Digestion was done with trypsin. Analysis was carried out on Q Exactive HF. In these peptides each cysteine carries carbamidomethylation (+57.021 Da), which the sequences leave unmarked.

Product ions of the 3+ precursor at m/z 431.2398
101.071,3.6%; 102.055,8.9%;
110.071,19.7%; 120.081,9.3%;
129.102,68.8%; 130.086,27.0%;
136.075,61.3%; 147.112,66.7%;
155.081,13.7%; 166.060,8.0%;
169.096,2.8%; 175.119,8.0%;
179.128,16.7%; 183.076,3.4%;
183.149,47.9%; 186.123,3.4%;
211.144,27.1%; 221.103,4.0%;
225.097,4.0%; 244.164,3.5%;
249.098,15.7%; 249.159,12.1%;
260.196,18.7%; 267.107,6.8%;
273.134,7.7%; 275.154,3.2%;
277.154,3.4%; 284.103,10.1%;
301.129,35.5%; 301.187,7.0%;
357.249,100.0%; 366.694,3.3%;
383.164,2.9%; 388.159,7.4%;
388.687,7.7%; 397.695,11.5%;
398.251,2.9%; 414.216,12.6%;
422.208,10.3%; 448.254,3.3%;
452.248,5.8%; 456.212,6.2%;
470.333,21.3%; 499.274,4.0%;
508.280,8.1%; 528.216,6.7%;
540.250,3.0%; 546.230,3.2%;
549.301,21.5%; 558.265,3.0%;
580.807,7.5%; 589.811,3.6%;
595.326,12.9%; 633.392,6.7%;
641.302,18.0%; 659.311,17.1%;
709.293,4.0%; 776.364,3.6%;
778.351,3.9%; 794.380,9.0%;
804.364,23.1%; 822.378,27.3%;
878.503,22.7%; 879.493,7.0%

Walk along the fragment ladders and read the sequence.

The precursor has m/z 431.2398 and charge 3+, which gives a neutral mass of 1290.698 Da.

y series read C-terminus first; origin at water plus a proton (19.018):
y1 147.112: +128.094 = K
y2 260.196: +113.084 = L/I
y3 357.249: +97.053 = P
y4 470.333: +113.084 = L/I
y5 633.392: +163.059 = Y
y? 878.503: +245.111 = a stretch of undetermined residues
MH+ exceeds the last y ion by 413.20, corresponding to a stretch of undetermined residues

Starting from a proton (1.007), the b series reads from the N-terminus:
b2 277.154: +276.147 = a mass that would fit L/I + Y
b3 414.216: +137.062 = H
b5 558.265: +144.049 = a mass that would fit G + S
b6 659.311: +101.046 = T
b7 822.378: +163.067 = Y

Putting the steps together: (276.147 Da)H(144.049 Da)TYLPLK. This is not a full sequence. Mass does not tell L from I, so L stands for either.

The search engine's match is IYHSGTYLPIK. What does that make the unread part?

The gap of 276.147 is IY, calculated 276.147.
The gap of 144.049 is SG, calculated 144.053.
Total: 1290.697 Da calculated, 1290.698 Da from the precursor.

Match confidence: very high, 99%
Assigned peaks: 357.249: y3 | 129.102: y1-H2O | 147.112: y1 | 136.075: Imm-Y | 183.149: internal LP-CO | 301.129: internal YH | 822.378: b7 | 211.144: internal LP | 130.086: y1-NH3 | 804.364: b7-H2O | 878.503: y8 | 470.333: y4 | 110.071: Imm-H | 260.196: y2 | 641.302: b6-H2O | 659.311: b6 | 179.128: y3²⁺ | 414.216: b3 | 249.159: a2 | 794.380: a7 | 508.280: y9²⁺ | 273.134: internal YH-CO | 580.807: y10-H2O²⁺ | 388.159: internal YHS | 633.392: y5 | 499.274: y9-H2O²⁺ | 225.097: internal HS | 589.811: y10²⁺ | 277.154: b2 | 558.265: b5 | 540.250: b5-H2O | 383.164: internal HSGT